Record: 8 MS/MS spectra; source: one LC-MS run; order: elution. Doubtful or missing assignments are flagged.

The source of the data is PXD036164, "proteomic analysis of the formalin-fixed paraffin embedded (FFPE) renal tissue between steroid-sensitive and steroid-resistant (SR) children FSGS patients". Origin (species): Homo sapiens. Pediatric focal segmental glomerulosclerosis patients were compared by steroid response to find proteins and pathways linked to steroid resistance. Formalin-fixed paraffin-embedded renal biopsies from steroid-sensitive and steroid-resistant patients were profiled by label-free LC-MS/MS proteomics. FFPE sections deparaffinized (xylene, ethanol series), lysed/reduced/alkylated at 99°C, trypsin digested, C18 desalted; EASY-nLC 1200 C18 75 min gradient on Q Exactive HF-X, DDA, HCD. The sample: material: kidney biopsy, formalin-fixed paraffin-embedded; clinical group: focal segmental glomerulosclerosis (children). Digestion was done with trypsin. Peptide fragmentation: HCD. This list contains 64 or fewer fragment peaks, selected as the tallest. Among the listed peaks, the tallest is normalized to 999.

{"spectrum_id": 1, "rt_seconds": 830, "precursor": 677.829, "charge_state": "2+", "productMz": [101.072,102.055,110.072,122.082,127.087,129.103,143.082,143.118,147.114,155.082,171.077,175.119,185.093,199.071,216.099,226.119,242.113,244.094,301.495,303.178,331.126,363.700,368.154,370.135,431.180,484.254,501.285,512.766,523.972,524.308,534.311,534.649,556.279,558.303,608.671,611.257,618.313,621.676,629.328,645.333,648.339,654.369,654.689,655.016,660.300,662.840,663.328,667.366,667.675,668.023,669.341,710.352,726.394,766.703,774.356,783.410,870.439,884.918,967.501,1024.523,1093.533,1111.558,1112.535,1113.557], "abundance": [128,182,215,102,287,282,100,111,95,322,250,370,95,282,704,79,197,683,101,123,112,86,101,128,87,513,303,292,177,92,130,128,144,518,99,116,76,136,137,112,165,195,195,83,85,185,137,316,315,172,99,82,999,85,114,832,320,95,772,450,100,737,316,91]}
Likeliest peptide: [Carbamidomethyl]-GESGPSGPAGPTGAR
Estimated confidence: weak, 50%
Alternative assignments: GE[Carbamidomethyl]SGPSGPAGPTGAR (very weak, 15%); something unlisted (very weak, 35%)
Peak labels (first sequence):
102.055: immonium E
127.087: internal GP-CO
155.082: internal GP
175.119: y1
185.093: internal PS
216.099: a2
226.119: internal GPA
242.113: internal SGP
244.094: b2
303.178: y3
331.126: b3
363.700: y8++
370.135: b4-H2O
484.254: y11++
501.285: y5
512.766: y12++
556.279: y13++
558.303: y6
726.394: y8
783.410: y9
870.439: y10
967.501: y11
1024.523: y12
1093.533: y13-H2O
1111.558: y13

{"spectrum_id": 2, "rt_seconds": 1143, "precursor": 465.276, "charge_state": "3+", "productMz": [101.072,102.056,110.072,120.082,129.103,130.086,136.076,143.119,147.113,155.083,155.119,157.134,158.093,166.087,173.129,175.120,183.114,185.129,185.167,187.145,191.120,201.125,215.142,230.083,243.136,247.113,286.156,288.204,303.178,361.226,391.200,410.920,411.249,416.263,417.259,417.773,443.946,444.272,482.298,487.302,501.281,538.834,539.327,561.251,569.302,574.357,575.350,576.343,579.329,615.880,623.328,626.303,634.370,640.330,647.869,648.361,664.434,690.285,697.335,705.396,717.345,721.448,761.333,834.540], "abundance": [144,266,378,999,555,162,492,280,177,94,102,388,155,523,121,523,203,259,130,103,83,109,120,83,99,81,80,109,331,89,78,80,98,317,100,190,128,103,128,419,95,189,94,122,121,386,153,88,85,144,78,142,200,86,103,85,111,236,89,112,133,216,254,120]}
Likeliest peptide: VM[Oxidation]ALELGPHK[Methyl]IR
Estimated confidence: strong, 85%
Alternative assignments: something unlisted (very weak, 15%)
Peak labels:
102.056: immonium E
110.072: immonium H
158.093: y1-NH3
175.120: y1
183.114: b2-CH4SO
247.113: b2
288.204: y2
361.226: y6++
417.773: y7++
482.298: y8++
538.834: y9++
574.357: y10++
647.869: y11++
664.434: y5
721.448: y6
834.540: y7

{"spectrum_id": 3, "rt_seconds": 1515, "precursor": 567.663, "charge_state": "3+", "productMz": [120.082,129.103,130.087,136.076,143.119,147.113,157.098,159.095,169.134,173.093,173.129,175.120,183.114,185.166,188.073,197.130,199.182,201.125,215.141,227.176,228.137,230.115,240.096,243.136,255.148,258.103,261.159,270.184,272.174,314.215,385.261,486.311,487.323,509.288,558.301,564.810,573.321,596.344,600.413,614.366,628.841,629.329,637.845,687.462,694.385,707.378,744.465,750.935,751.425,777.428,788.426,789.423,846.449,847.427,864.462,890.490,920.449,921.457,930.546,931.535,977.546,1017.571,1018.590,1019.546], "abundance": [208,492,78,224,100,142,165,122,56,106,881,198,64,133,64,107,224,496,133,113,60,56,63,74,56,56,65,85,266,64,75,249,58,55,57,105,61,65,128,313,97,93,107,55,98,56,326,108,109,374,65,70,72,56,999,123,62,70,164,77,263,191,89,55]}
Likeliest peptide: TVIIEQSWGSPK[Dimethyl]VTK
Estimated confidence: strong, 85%
Alternative assignments: something unlisted (very weak, 15%)
Peak labels:
129.103: y1-H2O
130.087: y1-NH3
147.113: y1
159.095: immonium W
173.129: a2
183.114: b2-H2O
201.125: b2
509.288: y9++
564.810: y10-NH3++
573.321: y10++
600.413: y5
628.841: y11-H2O++
629.329: y11-NH3++
637.845: y11++
694.385: y12++
744.465: y7
750.935: y13++
930.546: y8
1017.571: y9

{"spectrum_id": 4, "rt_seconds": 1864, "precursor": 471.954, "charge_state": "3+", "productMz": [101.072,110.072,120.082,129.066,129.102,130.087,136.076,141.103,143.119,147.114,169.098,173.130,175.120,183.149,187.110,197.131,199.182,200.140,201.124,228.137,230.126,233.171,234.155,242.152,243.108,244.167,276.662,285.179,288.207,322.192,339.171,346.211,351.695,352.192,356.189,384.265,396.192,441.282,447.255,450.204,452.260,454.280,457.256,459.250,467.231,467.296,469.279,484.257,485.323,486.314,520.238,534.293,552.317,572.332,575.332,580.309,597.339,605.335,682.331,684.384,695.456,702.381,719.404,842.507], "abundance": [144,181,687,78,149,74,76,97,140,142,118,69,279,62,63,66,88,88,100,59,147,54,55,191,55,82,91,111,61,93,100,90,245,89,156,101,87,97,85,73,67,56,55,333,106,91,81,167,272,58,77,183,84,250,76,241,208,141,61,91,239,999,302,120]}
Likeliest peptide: K[Dimethyl]QVTPLFIHFR
Estimated confidence: weak, 40%
Alternative assignments: something unlisted (weak, 60%)
Peak labels:
101.072: immonium Q
110.072: immonium H
120.082: immonium F
173.130: internal VT-CO
175.120: y1
200.140: internal QV-CO
201.124: internal VT
228.137: internal QV
230.126: y3++
234.155: b4-H2O++
322.192: y2
351.695: y5-NH3++
384.265: b3
459.250: y3
467.296: b4-H2O
572.332: y4
695.456: b6
702.381: y5-NH3
719.404: y5
842.507: b7

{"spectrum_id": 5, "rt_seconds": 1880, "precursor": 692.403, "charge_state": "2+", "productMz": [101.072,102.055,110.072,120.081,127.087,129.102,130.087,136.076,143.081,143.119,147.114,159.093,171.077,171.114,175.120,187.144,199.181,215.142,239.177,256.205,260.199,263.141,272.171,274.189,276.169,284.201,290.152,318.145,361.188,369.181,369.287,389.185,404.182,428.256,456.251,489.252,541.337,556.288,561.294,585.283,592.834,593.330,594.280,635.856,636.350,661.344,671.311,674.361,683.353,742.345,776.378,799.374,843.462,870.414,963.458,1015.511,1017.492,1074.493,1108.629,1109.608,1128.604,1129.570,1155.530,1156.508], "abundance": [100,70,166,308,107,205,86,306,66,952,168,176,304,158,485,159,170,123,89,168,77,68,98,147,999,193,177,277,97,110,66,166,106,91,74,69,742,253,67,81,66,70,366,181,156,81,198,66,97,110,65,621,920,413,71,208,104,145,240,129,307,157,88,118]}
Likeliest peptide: IK[Methyl]IGDPLLEDTR
Estimated confidence: strong, 90%
Peak labels:
102.055: immonium E
175.120: y1
239.177: b2-NH3
256.205: b2
276.169: y2
369.287: b3
428.256: internal K[Methyl]IGD
541.337: b5
556.288: y10-NH3++
635.856: y11++
843.462: y7
1015.511: y9
1108.629: b10
1128.604: y10

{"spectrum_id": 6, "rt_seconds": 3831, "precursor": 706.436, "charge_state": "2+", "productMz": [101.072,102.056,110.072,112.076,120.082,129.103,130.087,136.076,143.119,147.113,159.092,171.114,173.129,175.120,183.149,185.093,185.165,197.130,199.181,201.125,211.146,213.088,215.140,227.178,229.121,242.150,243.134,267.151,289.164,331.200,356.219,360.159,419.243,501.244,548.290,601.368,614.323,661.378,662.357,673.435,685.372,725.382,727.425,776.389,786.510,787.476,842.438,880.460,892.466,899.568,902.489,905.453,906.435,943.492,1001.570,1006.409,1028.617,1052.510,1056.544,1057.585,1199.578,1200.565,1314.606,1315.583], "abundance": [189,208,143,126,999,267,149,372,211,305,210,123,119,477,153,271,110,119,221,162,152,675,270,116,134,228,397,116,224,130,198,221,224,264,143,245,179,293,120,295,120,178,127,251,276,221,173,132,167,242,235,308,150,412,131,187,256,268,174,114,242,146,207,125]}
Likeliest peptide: AALQELLSK[Formyl]GLIK
Estimated confidence: weak, 40%
Alternative assignments: something unlisted (weak, 60%)
Peak labels:
101.072: immonium Q
102.056: immonium E
129.103: y1-H2O
130.087: y1-NH3
147.113: y1
673.435: y6
786.510: y7
1028.617: y9

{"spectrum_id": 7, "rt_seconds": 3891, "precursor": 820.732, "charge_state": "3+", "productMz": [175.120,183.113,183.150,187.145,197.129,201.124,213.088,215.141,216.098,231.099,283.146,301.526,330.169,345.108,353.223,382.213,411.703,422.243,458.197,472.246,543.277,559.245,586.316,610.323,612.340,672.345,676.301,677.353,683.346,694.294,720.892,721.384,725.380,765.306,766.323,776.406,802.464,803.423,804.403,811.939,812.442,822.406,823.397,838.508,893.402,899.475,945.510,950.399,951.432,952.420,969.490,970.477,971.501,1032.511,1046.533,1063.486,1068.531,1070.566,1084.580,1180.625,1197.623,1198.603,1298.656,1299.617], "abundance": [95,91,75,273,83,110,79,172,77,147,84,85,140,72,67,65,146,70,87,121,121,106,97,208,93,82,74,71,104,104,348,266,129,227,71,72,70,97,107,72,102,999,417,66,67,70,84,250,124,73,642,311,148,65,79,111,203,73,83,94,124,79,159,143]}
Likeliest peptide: LTAGEAC[Trioxidation]AQGLVTEVFPDSTFQK
Estimated confidence: weak, 40%
Alternative assignments: something unlisted (weak, 60%)
Peak labels:
187.145: a2
197.129: b2-H2O
215.141: b2
330.169: internal VTE
411.703: y7++
422.243: y3
472.246: b5
543.277: b6
610.323: y5
676.301: internal PDSTFQ
765.306: b8
804.403: y7-H2O
822.406: y7
950.399: b10
969.490: y8
1063.486: b11
1068.531: y9
1298.656: y11

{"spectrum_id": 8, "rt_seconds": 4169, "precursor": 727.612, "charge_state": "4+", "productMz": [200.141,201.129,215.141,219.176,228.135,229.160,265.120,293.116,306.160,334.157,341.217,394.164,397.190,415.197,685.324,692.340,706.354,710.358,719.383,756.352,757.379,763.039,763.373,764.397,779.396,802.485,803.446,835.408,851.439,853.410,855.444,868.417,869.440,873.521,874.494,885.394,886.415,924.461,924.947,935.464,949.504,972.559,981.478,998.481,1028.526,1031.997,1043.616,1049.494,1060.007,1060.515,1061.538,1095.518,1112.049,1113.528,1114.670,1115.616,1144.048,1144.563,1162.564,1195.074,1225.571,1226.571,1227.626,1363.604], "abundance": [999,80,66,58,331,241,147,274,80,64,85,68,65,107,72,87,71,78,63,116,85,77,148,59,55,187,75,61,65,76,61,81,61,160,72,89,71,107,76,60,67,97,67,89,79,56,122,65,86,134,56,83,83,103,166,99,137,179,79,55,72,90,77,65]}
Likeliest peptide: [Carbamidomethyl]-GIYETPAGTILYHAHLDIEAFTM[Oxidation]DR
Estimated confidence: very weak, 30%
Alternative assignments: something unlisted (moderate, 70%)
Peak labels:
200.141: a2
228.135: b2
763.039: y20+++
763.373: y20+++ M+1
885.394: y7
998.481: y8
1060.007: y18++
1060.515: b10
1095.518: y19++
1112.049: b20++
1144.048: y20++
1162.564: y10-CH4SO
1226.571: y10
1363.604: y11